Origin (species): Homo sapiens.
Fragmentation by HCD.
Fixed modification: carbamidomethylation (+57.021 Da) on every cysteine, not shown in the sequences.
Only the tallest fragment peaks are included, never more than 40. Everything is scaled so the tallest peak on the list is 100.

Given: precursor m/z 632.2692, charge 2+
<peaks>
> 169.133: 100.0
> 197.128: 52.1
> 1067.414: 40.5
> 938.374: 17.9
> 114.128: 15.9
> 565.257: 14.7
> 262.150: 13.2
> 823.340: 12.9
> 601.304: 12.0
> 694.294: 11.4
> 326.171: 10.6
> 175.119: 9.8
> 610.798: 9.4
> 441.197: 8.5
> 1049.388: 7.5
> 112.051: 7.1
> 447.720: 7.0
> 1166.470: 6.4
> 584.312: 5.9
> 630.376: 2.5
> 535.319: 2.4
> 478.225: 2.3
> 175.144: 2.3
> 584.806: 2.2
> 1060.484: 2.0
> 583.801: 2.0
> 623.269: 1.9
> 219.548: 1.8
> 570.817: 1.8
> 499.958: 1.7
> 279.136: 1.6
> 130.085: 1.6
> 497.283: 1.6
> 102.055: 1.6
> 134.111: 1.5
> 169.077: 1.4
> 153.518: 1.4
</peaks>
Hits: {"PVEDEESSESR": "99%"}
Intensity explained: 77% | Cleavages seen: 9 of 10 | From protein: General transcription factor II-I (GTF2I, P78347) | Observed mass: 1262.524 Da | Residues whose order the peaks leave open: S8-E9
Marked peaks:
- y1, 175.119
- y2, 262.150
- y4, 478.225
- y5, 565.257
- y6, 694.294
- y7, 823.340
- y8, 938.374
- y9, 1067.414
- y10, 1166.470
- b2, 197.128
- b3, 326.171
- b4, 441.197
- a2, 169.133
- parent-H2O++, 623.269
- imm E, 102.055